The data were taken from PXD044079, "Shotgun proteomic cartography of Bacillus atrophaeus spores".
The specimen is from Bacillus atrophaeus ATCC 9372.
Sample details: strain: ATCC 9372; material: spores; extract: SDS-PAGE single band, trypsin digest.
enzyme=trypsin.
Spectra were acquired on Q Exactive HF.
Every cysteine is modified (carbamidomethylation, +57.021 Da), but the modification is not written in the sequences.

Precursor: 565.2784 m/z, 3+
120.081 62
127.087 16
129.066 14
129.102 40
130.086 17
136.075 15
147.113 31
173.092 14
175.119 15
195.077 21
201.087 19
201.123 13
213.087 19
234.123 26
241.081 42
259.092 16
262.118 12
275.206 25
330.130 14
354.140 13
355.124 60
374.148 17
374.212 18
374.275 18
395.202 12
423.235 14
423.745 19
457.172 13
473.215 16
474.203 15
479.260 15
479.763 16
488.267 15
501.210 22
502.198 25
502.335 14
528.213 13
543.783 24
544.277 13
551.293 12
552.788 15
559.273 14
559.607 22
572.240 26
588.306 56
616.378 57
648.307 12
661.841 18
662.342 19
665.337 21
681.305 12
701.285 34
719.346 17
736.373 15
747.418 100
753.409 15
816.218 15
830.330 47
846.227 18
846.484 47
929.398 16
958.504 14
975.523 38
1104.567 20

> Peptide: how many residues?
A total of 14 residues.

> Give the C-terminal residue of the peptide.
Lysine (K)

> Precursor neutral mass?
The value is 1692.813 Da, the product of (m/z − 1.00728) and 3.

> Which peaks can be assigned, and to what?
y1 (147.113); y2 (275.206); y3 (374.275); y4 (502.335); y5 (616.378); y6 (747.418); y6++ (374.212); y7 (846.484); y7++ (423.745); y8 (975.523); y8++ (488.267); y9 (1104.567); y9++ (552.788); y10++ (588.306); y11++ (661.841); y1-H2O (129.102); y1-NH3 (130.086); y8-NH3 (958.504); y8-H2O++ (479.260); y9-H2O++ (543.783); y9-NH3++ (544.277); b2-NH3 (241.081); b3-H2O (354.140); b3-NH3 (355.124); b4-H2O (501.210); b5-H2O (572.240); b6-H2O (701.285); b7-H2O (830.330); b8-H2O (929.398); precursor-H2O+++ (559.273); precursor-NH3+++ (559.607); int. AE-CO (173.092); int. AE (201.087); int. NF-CO (234.123); int. EE (259.092); int. NF (262.118); int. AEE (330.130); int. MNQ (374.148); int. VMNQ (473.215); int. EVMN (474.203); imm(F) (120.081); y8-H2O++ 13C (479.763); y11++ 13C (662.342)

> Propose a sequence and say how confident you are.
QENFAEEVMNQVKK (almost certain, 99%)